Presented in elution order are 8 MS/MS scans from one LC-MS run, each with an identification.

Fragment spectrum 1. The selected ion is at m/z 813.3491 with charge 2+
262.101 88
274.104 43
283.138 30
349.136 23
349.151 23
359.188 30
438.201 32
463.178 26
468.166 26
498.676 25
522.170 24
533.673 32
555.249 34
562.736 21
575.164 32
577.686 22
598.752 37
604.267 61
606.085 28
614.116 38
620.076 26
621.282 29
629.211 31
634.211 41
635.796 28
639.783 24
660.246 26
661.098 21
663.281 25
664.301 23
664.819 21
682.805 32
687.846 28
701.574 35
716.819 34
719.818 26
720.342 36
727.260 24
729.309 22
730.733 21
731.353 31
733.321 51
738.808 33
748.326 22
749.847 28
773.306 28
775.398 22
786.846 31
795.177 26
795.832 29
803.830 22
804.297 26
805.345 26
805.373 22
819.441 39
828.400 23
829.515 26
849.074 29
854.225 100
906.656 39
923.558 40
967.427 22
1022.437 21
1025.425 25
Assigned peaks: {"262.101": "y(2)", "349.136": "y(3)", "463.178": "y(4)", "604.267": "b(6)", "682.805": "b(13)^2", "1022.437": "y(9)"}
Possible identities: {"RSASSDTSEELNSQD": "90%"}
Bond coverage: 4 of 14

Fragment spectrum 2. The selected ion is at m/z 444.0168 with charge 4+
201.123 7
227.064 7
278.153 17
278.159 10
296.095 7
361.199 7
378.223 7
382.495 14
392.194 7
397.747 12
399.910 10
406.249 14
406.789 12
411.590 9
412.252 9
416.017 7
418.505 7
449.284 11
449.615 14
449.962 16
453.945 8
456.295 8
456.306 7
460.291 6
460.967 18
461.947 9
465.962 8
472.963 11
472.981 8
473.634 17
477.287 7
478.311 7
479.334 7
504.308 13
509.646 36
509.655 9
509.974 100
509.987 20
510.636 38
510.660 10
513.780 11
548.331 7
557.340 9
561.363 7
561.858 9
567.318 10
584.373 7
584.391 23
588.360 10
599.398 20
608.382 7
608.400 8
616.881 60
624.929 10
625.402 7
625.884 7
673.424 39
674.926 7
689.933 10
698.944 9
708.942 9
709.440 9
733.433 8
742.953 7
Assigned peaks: {"201.123": "a(2)", "278.153": "y(2)", "406.249": "y(3)", "411.590": "y(11)^3", "449.284": "y(12)^3", "449.615": "y(12)^3 13C", "456.295": "internal KAQK", "472.963": "y(13)^3", "616.881": "y(11)^2", "673.424": "y(12)^2", "708.942": "y(13)^2", "709.440": "y(13)^2 13C", "733.433": "y(6)"}
Possible identities: {"DLQALGSKVKAQKKKM": "90%"}
Bond coverage: 6 of 15

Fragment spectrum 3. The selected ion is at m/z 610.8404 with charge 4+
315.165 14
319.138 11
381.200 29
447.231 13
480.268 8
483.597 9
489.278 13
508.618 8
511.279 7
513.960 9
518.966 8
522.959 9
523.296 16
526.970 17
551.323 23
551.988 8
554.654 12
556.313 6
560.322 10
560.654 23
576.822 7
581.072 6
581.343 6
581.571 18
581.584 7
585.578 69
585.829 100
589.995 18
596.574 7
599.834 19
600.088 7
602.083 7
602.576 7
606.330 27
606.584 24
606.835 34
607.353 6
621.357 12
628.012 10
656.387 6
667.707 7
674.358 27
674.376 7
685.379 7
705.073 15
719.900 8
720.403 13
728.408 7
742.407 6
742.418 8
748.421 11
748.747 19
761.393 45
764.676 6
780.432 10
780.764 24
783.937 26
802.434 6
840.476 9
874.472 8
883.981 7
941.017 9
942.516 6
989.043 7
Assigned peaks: {"315.165": "internal ISN", "319.138": "y(2)", "381.200": "y(6)^2", "447.231": "y(3)", "480.268": "b(12)^3", "522.959": "b(13)^3", "523.296": "b(13)^3 13C", "560.322": "y(4)", "560.654": "b(14)^3", "585.578": "y(19)^4", "585.829": "y(19)^4 13C", "606.330": "prec-H2O^4", "606.584": "prec-NH3^4", "606.835": "prec-NH3^4 13C", "674.358": "y(5)", "705.073": "y(17)^3", "719.900": "b(12)^2", "720.403": "b(12)^2 13C", "761.393": "y(6)", "780.432": "y(19)^3", "780.764": "y(19)^3 13C", "783.937": "b(13)^2", "840.476": "b(14)^2", "874.472": "y(7)", "883.981": "b(15)^2", "941.017": "b(16)^2", "989.043": "b(17)-NH3^2"}
Possible identities: {"TPELQRIKKTQDQISNIKYH": "90%"}
Bond coverage: 9 of 19

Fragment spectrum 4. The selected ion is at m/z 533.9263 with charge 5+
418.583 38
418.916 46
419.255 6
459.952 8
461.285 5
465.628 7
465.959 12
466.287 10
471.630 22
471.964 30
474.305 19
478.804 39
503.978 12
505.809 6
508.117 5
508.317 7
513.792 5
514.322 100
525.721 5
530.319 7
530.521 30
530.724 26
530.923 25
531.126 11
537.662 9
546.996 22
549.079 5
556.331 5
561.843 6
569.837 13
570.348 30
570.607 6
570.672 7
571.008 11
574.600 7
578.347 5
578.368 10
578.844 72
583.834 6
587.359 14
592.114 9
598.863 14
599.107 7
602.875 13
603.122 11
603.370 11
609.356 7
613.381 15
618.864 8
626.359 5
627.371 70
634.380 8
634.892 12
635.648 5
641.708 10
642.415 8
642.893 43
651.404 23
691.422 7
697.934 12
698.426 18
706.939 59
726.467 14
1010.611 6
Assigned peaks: {"418.583": "y(12)^3", "418.916": "y(12)^3 13C", "461.285": "y(13)^3", "471.630": "b(12)^3", "471.964": "b(12)^3 13C", "474.305": "y(4)", "478.804": "y(9)^2", "503.978": "b(13)^3", "505.809": "y(10)-NH3^2", "508.117": "y(23)^5", "508.317": "y(23)^5 13C", "513.792": "b(9)-NH3^2", "514.322": "y(10)^2", "530.319": "prec-H2O^5", "530.521": "prec-NH3^5", "530.724": "prec-NH3^5 13C", "530.923": "prec-NH3^5 13C2", "531.126": "prec-NH3^5 13C3", "546.996": "b(14)^3", "569.837": "b(10)-H2O^2", "570.672": "b(15)^3", "571.008": "b(15)^3 13C", "578.844": "b(10)^2", "613.381": "y(5)-NH3", "618.864": "y(12)-NH3^2", "627.371": "y(12)^2", "634.380": "b(11)-NH3^2", "641.708": "b(18)^3", "642.893": "b(11)^2", "691.422": "y(13)^2", "697.934": "b(12)-H2O^2", "698.426": "b(12)-NH3^2", "706.939": "b(12)^2", "726.467": "y(6)-NH3", "1010.611": "y(10)-NH3"}
Possible identities: {"[+42.0106]-SKLSRATRTLKKPEAGGVIRSIVR": "90%"}
Bond coverage: 9 of 23

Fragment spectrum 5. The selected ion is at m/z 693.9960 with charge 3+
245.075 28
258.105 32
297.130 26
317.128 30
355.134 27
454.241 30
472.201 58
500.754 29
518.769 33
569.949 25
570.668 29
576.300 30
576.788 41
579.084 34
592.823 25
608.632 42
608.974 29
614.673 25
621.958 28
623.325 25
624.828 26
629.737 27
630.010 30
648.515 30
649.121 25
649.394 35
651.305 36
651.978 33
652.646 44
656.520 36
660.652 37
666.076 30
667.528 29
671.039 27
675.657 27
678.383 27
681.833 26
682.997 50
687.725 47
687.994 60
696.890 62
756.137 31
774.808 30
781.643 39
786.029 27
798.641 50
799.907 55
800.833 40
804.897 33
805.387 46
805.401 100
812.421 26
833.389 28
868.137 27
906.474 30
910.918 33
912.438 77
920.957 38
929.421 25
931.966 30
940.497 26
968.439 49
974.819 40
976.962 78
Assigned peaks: {"258.105": "b(3)", "454.241": "y(7)^2", "472.201": "b(5)", "518.769": "y(8)^2", "649.394": "y(5)", "651.305": "y(16)^3", "687.994": "prec-H2O^3", "804.897": "y(13)^2", "929.421": "b(9)"}
Possible identities: {"GAEDVKEAEDEEEKNLFK": "90%"}
Bond coverage: 7 of 17

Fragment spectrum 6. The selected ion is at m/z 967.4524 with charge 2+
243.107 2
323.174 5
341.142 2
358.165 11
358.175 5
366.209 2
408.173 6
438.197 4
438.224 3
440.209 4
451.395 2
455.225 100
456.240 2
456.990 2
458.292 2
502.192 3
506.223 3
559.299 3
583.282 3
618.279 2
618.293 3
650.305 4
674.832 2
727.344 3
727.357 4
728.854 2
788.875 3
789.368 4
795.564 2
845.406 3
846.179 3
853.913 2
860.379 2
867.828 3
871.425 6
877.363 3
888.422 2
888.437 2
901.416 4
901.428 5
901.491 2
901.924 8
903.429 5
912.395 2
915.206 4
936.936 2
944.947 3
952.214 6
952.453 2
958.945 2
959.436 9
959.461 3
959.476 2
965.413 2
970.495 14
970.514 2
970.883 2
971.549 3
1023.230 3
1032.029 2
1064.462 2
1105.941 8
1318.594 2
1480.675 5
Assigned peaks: {"323.174": "internal PPQ", "341.142": "y(3)-NH3", "358.175": "y(3)", "438.197": "y(4)-NH3", "455.225": "y(4)", "618.293": "y(5)", "650.305": "b(12)-NH3^2", "788.875": "b(14)^2", "871.425": "b(7)", "877.363": "y(8)", "901.428": "b(16)^2", "901.924": "b(16)^2 13C", "958.945": "prec-NH3^2", "970.495": "b(8)"}
Possible identities: {"[+42.0106]-SHEKSFLVSGDSYPPQN": "90%"}
Bond coverage: 7 of 16

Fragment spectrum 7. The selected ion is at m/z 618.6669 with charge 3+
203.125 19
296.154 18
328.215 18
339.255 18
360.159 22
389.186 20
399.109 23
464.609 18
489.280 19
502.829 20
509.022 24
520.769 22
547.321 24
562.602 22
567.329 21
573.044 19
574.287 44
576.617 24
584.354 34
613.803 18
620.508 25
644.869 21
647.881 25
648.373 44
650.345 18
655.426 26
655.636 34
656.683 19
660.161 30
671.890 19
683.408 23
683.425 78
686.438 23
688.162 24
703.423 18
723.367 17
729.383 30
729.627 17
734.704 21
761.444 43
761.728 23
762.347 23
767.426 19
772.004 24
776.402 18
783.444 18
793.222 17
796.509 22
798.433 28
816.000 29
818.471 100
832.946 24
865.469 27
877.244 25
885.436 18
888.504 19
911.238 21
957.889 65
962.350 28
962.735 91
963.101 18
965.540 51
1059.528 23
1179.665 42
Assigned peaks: {"547.321": "y(5)", "648.373": "y(6)", "703.423": "y(13)^2", "761.444": "y(7)", "818.471": "y(8)", "965.540": "y(9)", "1179.665": "y(11)"}
Possible identities: {"AMMDIITLFGLTANSKK": "90%"}
Bond coverage: 7 of 16

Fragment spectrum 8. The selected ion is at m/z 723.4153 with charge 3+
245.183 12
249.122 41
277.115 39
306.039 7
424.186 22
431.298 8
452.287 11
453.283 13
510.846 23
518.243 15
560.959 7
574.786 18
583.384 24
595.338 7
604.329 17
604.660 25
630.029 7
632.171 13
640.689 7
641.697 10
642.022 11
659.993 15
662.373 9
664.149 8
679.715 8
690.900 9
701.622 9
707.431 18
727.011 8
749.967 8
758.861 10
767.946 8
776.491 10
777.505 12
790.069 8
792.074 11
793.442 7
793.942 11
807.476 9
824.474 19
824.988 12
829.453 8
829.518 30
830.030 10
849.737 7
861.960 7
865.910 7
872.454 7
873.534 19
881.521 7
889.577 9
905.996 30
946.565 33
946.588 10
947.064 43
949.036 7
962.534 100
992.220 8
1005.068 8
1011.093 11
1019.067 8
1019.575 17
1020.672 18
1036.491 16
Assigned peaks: {"245.183": "y(2)", "249.122": "a(2)", "277.115": "b(2)", "424.186": "b(3)", "452.287": "internal PQLI", "453.283": "internal KVPQ", "510.846": "y(9)^2", "518.243": "b(9)^2", "574.786": "b(10)^2", "583.384": "y(5)", "793.442": "b(14)^2", "793.942": "b(14)^2 13C", "829.518": "y(15)^2", "905.996": "b(16)^2", "946.565": "y(17)^2", "947.064": "y(17)^2 13C", "962.534": "b(17)^2", "1011.093": "y(18)^2", "1019.067": "b(18)^2", "1019.575": "b(18)^2 13C", "1020.672": "y(9)"}
Possible identities: {"FEFSPDPSKIPIKVPQLIL": "99%"}
Bond coverage: 10 of 18

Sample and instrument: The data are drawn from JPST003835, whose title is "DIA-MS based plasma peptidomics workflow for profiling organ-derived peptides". The sample is from Mus musculus. The sample: material: kidney; extract: endogenous peptide extract. Take into account that no protease digestion was applied to these peptides. The data come from timsTOF HT.